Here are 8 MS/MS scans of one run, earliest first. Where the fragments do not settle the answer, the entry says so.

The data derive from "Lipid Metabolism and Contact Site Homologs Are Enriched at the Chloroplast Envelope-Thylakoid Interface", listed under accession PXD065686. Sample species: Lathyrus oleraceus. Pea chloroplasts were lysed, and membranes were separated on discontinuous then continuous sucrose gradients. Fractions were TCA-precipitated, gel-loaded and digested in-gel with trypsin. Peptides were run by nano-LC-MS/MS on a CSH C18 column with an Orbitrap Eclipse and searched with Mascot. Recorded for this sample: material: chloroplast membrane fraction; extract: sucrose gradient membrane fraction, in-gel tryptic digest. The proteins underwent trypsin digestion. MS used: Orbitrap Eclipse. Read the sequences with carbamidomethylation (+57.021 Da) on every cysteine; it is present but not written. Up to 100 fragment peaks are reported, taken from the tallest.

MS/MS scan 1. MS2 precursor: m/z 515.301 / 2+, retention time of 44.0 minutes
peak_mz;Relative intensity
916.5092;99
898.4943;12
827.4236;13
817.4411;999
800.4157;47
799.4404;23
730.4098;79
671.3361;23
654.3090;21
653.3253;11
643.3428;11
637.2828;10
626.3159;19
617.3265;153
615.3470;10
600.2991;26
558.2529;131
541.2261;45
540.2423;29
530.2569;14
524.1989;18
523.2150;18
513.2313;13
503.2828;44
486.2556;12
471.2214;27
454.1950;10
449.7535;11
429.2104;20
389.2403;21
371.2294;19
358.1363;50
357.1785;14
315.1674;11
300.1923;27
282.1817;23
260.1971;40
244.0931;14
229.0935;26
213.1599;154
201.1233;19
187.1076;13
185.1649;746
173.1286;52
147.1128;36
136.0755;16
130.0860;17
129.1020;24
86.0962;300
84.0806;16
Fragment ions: 147.11 = y1 | 260.20 = y2 | 389.24 = y3 | 503.28 = y4 | 617.33 = y5 | 730.41 = y6 | 817.44 = y7 | 916.51 = y8 | 213.16 = b2 | 300.19 = b3 | 129.10 = y1-18 | 130.09 = y1-17 | 371.23 = y3-18 | 486.26 = y4-17 | 600.30 = y5-17 | 800.42 = y7-17 | 898.49 = y8-18 | 449.75 = y8-18(2+) | 282.18 = b3-18 | 185.16 = a2 | 173.13 = int. SL-28 | 187.11 = int. VS | 201.12 = int. SL | 229.09 = int. NN | 244.09 = int. NE | 315.17 = int. SLN | 357.18 = int. NEI | 358.14 = int. NNE | 429.21 = int. SLNN | 471.22 = int. LNNE | 84.08 = imm K-17 | 86.10 = imm L/I
Best candidate: LVSLNNEIK
Confidence: 99%
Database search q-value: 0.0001; Measured neutral mass: 1028.587 Da

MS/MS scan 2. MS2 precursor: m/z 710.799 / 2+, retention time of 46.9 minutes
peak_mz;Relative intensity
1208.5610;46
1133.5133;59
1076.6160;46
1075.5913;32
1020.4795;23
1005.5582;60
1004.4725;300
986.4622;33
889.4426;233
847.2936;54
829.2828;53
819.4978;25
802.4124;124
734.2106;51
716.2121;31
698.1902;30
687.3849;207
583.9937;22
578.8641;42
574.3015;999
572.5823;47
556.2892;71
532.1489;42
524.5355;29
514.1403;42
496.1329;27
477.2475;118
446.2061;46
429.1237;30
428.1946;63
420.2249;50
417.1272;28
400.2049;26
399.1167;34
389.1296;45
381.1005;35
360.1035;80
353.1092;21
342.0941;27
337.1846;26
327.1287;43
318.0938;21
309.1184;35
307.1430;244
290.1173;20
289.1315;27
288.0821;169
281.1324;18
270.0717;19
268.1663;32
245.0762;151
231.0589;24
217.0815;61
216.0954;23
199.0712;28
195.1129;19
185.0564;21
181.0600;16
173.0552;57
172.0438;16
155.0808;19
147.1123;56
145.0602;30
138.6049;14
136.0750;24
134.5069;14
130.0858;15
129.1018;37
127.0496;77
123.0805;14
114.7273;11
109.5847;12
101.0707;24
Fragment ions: 147.11 = y1 | 307.14 = y2 | 420.22 = y3 | 477.25 = y4 | 574.30 = y5 | 687.38 = y6 | 802.41 = y7 | 889.44 = y8 | 1004.47 = y9 | 1133.51 = y10 | 173.06 = b2 | 288.08 = b3 | 417.13 = b4 | 532.15 = b5 | 734.21 = b7 | 847.29 = b8 | 129.10 = y1-18 | 130.09 = y1-17 | 289.13 = y2-18 | 290.12 = y2-17 | 986.46 = y9-18 | 270.07 = b3-18 | 399.12 = b4-18 | 514.14 = b5-18 | 829.28 = b8-18 | 145.06 = a2 | 389.13 = a4 | 155.08 = int. PG | 217.08 = int. DE-28 | 231.06 = int. DD | 245.08 = int. DE | 268.17 = int. LPG | 318.09 = int. DSD | 342.09 = int. DDE-18 | 360.10 = int. DDE | 428.19 = int. PGLC
Best candidate: GDDEDSDLPGLCK
Confidence: 99%
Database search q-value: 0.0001; Protein's organism: Pisum sativum; Measured neutral mass: 1419.583 Da

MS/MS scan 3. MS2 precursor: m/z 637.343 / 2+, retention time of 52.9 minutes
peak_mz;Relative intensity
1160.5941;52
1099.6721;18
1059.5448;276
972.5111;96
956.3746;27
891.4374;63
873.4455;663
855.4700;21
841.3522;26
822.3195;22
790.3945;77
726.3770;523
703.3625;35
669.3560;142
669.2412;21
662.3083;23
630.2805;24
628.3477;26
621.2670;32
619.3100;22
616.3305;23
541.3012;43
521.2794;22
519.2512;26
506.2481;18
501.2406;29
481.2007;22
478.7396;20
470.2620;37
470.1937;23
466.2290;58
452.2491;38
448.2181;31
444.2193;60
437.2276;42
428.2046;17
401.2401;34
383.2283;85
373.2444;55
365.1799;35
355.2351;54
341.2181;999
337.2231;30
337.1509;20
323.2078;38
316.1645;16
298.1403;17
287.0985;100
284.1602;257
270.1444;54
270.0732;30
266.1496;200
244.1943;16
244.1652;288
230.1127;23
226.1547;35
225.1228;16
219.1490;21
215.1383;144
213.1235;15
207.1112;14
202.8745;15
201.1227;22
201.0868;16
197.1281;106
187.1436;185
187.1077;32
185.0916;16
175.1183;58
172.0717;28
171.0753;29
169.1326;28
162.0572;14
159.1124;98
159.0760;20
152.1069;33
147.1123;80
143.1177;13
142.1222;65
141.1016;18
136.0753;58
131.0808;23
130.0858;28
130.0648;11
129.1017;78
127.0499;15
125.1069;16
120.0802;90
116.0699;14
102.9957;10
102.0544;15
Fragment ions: 147.11 = y1 | 244.17 = y2 | 341.22 = y3 | 470.26 = y4 | 541.30 = y5 | 669.36 = y7 | 726.38 = y8 | 873.45 = y9 | 437.23 = y9(2+) | 972.51 = y10 | 1059.54 = y11 | 1160.59 = y12 | 215.14 = b2 | 401.24 = b4 | 129.10 = y1-18 | 130.09 = y1-17 | 226.15 = y2-18 | 323.21 = y3-18 | 452.25 = y4-18 | 197.13 = b2-18 | 284.16 = b3-18 | 383.23 = b4-18 | 187.14 = a2 | 373.24 = a4 | 159.11 = int. SV-28 | 187.11 = int. SV | 201.09 = int. AE | 298.14 = int. AEP | 102.05 = imm E | 120.08 = imm F
Best candidate: LTSVFGGAAEPPK
Confidence: 99%
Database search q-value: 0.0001; Measured neutral mass: 1272.671 Da

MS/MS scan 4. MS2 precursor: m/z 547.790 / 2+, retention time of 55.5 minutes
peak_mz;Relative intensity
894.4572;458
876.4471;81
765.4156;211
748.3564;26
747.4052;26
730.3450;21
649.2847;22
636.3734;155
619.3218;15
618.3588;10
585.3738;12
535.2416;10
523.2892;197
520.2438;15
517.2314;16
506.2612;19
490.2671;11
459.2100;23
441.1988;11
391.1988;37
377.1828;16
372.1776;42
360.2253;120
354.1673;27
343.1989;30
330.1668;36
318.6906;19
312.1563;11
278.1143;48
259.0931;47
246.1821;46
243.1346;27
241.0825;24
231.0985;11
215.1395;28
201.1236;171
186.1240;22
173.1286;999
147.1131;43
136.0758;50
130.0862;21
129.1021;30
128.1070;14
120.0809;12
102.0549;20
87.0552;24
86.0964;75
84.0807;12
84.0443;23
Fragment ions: 147.11 = y1 | 246.18 = y2 | 360.23 = y3 | 523.29 = y4 | 636.37 = y5 | 318.69 = y5(2+) | 765.42 = y6 | 894.46 = y7 | 201.12 = b2 | 330.17 = b3 | 459.21 = b4 | 129.10 = y1-18 | 130.09 = y1-17 | 343.20 = y3-17 | 506.26 = y4-17 | 747.41 = y6-18 | 876.45 = y7-18 | 312.16 = b3-18 | 441.20 = b4-18 | 173.13 = a2 | 215.14 = int. LE-28 | 231.10 = int. EE-28 | 241.08 = int. EE-18 | 243.13 = int. LE | 259.09 = int. EE | 278.11 = int. YN | 354.17 = int. LEE-18 | 372.18 = int. LEE | 377.18 = int. YNV | 391.20 = int. LYN | 490.27 = int. LYNV | 520.24 = int. ELYN | 535.24 = int. EELY | 84.04 = imm E-18 | 84.08 = imm K-17 | 86.10 = imm L/I | 87.06 = imm N | 102.05 = imm E | 136.08 = imm Y
Best candidate: SLEELYNVK
Confidence: 99%
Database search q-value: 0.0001; Protein's organism: Pisum sativum; Measured neutral mass: 1093.565 Da

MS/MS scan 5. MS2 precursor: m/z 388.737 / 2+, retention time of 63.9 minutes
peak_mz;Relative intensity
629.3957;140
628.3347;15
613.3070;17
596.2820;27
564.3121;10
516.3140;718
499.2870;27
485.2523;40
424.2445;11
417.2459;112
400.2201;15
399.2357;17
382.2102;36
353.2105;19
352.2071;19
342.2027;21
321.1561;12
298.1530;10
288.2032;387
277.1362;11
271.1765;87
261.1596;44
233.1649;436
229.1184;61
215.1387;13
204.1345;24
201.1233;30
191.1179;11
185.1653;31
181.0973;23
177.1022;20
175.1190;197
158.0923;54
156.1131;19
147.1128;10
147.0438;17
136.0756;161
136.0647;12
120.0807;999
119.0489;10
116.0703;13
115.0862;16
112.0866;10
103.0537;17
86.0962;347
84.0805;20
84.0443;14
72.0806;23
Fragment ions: 147.11 = y1 | 516.31 = y5 | 629.40 = y6 | 261.16 = b2 | 201.12 = y2-17 | 499.29 = y5-17 | 233.16 = a2 | 84.04 = imm Q-17 | 84.08 = imm K-17 | 86.10 = imm L/I | 120.08 = imm F
Best candidate: FIGQIAK
Confidence: 60%
Close rivals: something else, 40%
Measured neutral mass: 775.459 Da

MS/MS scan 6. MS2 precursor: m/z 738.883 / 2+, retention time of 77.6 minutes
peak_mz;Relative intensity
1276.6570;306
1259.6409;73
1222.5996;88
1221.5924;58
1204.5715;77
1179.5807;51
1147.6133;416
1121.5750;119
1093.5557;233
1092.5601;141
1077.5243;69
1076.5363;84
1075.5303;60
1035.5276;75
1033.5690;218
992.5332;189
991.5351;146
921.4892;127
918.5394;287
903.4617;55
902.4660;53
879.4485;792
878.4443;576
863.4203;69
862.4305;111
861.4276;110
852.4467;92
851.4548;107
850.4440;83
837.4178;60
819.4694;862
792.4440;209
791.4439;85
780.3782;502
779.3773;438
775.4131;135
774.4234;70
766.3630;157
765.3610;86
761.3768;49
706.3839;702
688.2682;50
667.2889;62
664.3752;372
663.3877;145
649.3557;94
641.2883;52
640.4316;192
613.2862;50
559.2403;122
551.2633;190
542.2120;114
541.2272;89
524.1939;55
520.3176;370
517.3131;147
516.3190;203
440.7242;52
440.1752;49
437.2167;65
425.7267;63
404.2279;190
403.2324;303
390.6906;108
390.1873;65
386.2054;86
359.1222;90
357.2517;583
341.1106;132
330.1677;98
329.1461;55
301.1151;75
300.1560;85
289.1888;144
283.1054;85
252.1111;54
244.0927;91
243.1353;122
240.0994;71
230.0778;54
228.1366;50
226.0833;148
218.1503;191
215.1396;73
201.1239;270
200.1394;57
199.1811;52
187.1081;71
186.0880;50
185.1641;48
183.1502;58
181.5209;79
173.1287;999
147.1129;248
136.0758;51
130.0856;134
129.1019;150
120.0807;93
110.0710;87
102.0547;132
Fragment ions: 147.11 = y1 | 357.25 = y3 | 520.32 = y4 | 649.36 = y5 | 706.38 = y6 | 819.47 = y7 | 918.54 = y8 | 1033.57 = y9 | 1147.61 = y10 | 1276.66 = y11 | 201.12 = b2 | 330.17 = b3 | 559.24 = b5 | 129.10 = y1-18 | 130.09 = y1-17 | 1259.64 = y11-17 | 541.23 = b5-18 | 542.21 = b5-17 | 641.29 = b6-17 | 173.13 = a2 | 329.15 = int. NDV | 341.11 = int. END-18 | 359.12 = int. END | 102.05 = imm E | 136.08 = imm Y
Best candidate: SLENDVLGEYPIK
Confidence: 99%
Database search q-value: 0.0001; Protein's organism: Pisum sativum; Measured neutral mass: 1475.751 Da
Probably co-isolated: LGEHNIDVLEGNEQFINAAK, charge 3, m/z 737.71; its peaks: 218.15 = y2 | 289.19 = y3 | 300.16 = b3 | 403.23 = y4 | 437.22 = b4 | 516.32 = y5 | 551.26 = b5 | 663.39 = y6 | 779.38 = b7 | 791.44 = y7 | 878.44 = b8 | 991.54 = b9

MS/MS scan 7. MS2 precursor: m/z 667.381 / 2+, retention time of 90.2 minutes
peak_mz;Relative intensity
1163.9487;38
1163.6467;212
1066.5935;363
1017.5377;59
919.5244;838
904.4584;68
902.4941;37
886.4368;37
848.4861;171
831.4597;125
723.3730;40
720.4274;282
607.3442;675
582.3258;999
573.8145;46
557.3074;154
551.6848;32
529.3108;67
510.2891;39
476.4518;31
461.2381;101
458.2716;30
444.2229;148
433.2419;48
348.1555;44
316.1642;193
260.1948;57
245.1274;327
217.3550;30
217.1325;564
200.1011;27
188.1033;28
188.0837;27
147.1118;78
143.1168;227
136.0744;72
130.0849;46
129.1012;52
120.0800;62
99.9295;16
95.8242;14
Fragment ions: 147.11 = y1 | 260.19 = y2 | 510.29 = y4 | 607.34 = y5 | 720.43 = y6 | 848.49 = y7 | 919.52 = y8 | 1066.59 = y9 | 1163.65 = y10 | 582.33 = y10(2+) | 129.10 = y1-18 | 130.08 = y1-17 | 831.46 = y7-17 | 902.49 = y8-17 | 573.81 = y10-17(2+) | 143.12 = a2 | 200.10 = int. AQ | 217.13 = int. PF-28 | 245.13 = int. PF | 316.16 = int. PFA | 348.16 = int. PSY | 444.22 = int. PFAQ | 461.24 = int. LPSY | 557.31 = int. PFAQL | 120.08 = imm F | 136.07 = imm Y
Best candidate: GIPFAQLPSYLK
Confidence: 99%
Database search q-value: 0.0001; Protein's organism: Pisum sativum; Measured neutral mass: 1332.747 Da

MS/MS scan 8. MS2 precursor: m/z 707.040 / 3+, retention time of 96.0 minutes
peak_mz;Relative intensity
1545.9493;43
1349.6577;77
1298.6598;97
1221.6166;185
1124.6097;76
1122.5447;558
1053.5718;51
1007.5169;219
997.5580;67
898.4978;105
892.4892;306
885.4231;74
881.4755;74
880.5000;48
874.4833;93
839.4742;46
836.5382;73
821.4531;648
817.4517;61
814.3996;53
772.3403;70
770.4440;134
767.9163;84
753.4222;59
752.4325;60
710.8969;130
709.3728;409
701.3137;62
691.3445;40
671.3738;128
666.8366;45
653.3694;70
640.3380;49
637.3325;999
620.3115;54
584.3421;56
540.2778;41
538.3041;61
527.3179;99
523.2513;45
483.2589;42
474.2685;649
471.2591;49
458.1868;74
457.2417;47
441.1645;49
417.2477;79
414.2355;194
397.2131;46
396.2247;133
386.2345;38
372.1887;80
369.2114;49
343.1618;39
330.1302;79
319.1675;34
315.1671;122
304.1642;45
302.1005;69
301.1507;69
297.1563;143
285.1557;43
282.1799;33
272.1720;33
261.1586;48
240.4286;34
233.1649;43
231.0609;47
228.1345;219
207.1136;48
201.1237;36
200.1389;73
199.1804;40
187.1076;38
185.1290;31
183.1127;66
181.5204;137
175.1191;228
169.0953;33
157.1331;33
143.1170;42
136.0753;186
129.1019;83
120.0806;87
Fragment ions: 175.12 = y1 | 304.16 = y2 | 417.25 = y3 | 474.27 = y4 | 637.33 = y5 | 319.17 = y5(2+) | 821.45 = y7 | 892.49 = y8 | 1007.52 = y9 | 1122.54 = y10 | 1221.62 = y11 | 228.13 = b2 | 315.17 = b3 | 414.24 = b4 | 527.32 = b5 | 671.37 = b7 | 770.44 = b8 | 898.50 = b9 | 1298.66 = b13 | 457.24 = y4-17 | 691.34 = y6-17 | 874.48 = y8-18 | 297.16 = b3-18 | 396.22 = b4-18 | 397.21 = b4-17 | 653.37 = b7-18 | 752.43 = b8-18 | 753.42 = b8-17 | 881.48 = b9-17 | 200.14 = a2 | 157.13 = int. AL-28 | 183.11 = int. LS-18 | 185.13 = int. AL | 187.11 = int. SV | 201.12 = int. LS | 231.06 = int. DD | 285.16 = int. GVQ | 301.15 = int. NSV | 302.10 = int. DDA | 330.13 = int. VDD | 343.16 = int. QVD | 372.19 = int. SGVQ | 458.19 = int. QVDD | 136.08 = imm Y
Best candidate: INSVLSGVQVDDALAYGLER
Confidence: 99%
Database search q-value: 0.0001; Protein's organism: Pisum sativum; Measured neutral mass: 2118.098 Da